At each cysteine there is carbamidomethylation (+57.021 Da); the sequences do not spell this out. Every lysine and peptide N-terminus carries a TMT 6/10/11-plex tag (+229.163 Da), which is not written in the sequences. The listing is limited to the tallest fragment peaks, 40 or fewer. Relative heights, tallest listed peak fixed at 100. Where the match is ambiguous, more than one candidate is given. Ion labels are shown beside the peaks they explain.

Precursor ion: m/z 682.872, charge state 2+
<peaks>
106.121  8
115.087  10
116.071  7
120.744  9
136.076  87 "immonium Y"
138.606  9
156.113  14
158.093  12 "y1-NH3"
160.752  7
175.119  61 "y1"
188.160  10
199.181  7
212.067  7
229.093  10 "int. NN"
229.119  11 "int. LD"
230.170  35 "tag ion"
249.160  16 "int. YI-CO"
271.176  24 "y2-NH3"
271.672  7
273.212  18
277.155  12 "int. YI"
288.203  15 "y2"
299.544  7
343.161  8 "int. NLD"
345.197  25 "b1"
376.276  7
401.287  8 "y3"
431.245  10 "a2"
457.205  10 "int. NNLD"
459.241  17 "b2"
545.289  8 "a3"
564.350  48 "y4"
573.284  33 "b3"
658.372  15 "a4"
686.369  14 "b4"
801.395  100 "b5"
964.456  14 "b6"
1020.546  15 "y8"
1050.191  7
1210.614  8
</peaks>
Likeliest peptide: DNNLDYIIR
Confidence: 0.99
Molecular formula: C57[13C]4H98N15[15N]O19; Monoisotopic mass: 1363.7299 Da; Intensity explained: 81%; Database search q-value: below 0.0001; Protein match: protein-serine/threonine phosphatase (PpD3, Q9VH81); Position in protein: 439-447; Observed mass: 1363.729 Da

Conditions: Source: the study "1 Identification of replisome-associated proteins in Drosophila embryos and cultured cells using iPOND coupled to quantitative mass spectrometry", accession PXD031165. The sample is from Drosophila melanogaster. Peptides were generated by digestion with trypsin. Note that fragmentation was by HCD.